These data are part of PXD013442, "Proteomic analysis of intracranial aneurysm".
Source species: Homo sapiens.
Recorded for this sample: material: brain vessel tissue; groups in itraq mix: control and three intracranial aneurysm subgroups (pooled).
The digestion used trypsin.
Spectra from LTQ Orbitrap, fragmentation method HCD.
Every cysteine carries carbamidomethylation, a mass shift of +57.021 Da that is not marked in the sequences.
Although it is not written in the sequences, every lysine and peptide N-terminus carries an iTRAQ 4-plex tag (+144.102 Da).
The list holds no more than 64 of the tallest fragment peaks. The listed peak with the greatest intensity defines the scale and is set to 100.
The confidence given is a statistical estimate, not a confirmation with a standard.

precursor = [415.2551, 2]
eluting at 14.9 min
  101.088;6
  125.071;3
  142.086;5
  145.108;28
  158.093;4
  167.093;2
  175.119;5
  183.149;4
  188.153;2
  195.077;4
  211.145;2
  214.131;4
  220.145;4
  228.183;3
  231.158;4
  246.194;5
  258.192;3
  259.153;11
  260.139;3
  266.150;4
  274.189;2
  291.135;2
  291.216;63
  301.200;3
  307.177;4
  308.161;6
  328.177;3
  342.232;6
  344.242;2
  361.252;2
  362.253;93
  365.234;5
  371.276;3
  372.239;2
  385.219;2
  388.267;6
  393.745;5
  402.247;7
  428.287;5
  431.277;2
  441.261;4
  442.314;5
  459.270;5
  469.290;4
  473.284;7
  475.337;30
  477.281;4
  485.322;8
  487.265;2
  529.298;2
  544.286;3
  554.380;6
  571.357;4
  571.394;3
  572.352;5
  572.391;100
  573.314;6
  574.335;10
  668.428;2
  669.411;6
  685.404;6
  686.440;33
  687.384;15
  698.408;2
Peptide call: GGSLPVR (confidence 0.90)
Cleavages seen: 4 of 6 | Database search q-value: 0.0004 | Protein match: Basement membrane-specific heparan sulfate proteoglycan core protein (HSPG2, P98160) | Neutral mass: 828.496 Da
Matched peaks:
ion	m/z
cleaved tag	145.108
y1-NH3	158.093
y1	175.119
a2	231.158
b2	259.153
y2	274.189
b3-H2O	328.177
a4	431.277
b4-H2O	441.261
b4	459.270
y5	571.357